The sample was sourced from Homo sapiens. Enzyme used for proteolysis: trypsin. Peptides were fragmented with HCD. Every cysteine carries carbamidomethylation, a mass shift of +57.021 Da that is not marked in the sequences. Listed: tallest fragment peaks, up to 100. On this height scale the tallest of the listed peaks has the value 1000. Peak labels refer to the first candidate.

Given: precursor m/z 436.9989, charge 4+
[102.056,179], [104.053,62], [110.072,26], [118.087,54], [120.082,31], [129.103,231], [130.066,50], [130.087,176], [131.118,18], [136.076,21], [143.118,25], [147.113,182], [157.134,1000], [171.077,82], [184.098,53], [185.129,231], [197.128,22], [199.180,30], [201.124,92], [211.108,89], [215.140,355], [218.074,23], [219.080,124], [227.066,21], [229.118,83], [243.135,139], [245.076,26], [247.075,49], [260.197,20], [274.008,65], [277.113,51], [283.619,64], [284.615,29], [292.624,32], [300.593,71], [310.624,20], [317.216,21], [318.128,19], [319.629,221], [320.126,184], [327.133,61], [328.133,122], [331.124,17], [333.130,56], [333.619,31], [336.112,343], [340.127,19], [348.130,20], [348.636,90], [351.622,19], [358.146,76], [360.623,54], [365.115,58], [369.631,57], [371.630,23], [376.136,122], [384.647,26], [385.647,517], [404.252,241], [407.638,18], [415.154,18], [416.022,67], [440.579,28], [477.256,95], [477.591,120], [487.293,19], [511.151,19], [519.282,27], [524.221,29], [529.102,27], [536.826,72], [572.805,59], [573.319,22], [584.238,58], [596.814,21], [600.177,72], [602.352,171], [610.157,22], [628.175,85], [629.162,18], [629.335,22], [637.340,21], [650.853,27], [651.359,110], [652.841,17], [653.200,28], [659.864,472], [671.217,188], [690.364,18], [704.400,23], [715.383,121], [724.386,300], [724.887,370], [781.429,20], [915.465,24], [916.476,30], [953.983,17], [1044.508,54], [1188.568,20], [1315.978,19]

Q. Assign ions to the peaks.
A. 147.113 [y1], 260.197 [y2], 317.216 [y3], 404.252 [y4], 519.282 [y5], 704.400 [y7], 487.293 [y9²⁺], 536.826 [y10²⁺], 602.352 [y11²⁺], 659.864 [y12²⁺], 724.386 [y13²⁺], 185.129 [b2], 129.103 [y1-H2O], 130.087 [y1-NH3], 650.853 [y12-H2O²⁺], 651.359 [y12-NH3²⁺], 715.383 [y13-H2O²⁺], 157.134 [a2], 102.056 [imm E], 104.053 [imm M], 724.887 [y13²⁺+i]

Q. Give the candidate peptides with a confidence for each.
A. AILEDMVRLGKDSGLK
Estimated probability: 0.99

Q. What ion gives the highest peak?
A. That's a2 at m/z 157.134, in other words the first 2 residues (AI), charge 1+, minus CO.

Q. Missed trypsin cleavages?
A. 2 skipped, after R8 and K11.